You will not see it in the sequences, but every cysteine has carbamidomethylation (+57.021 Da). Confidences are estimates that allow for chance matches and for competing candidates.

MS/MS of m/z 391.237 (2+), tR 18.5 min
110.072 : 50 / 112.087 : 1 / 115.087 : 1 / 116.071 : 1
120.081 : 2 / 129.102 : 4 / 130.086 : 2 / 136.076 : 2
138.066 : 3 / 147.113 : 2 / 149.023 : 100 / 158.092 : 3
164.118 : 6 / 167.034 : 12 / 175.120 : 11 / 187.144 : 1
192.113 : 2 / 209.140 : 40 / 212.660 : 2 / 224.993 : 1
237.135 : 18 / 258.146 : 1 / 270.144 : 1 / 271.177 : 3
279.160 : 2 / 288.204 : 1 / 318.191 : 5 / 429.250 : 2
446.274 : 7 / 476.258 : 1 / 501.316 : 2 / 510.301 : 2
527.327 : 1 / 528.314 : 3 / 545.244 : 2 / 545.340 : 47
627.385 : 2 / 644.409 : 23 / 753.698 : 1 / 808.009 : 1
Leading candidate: HVVGTIR
Estimated probability: 0.99
Fragment matches: 110.072 (imm(H)) | 112.087 (imm(R-NH3)) | 158.092 (y_1-NH3) | 175.120 (y_1) | 209.140 (a_2) | 237.135 (b_2) | 258.146 (internal VGT) | 271.177 (y_2-NH3) | 288.204 (y_2) | 318.191 (b_3-H2O) | 429.250 (y_4-NH3) | 446.274 (y_4) | 476.258 (b_5-H2O) | 527.327 (y_5-H2O) | 528.314 (y_5-NH3) | 545.340 (y_5) | 627.385 (y_6-NH3) | 644.409 (y_6)

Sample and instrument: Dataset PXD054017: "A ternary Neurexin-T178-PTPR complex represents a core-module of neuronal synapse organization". Species in the dataset: Mus musculus and Rattus norvegicus. The proteins were cleaved with trypsin.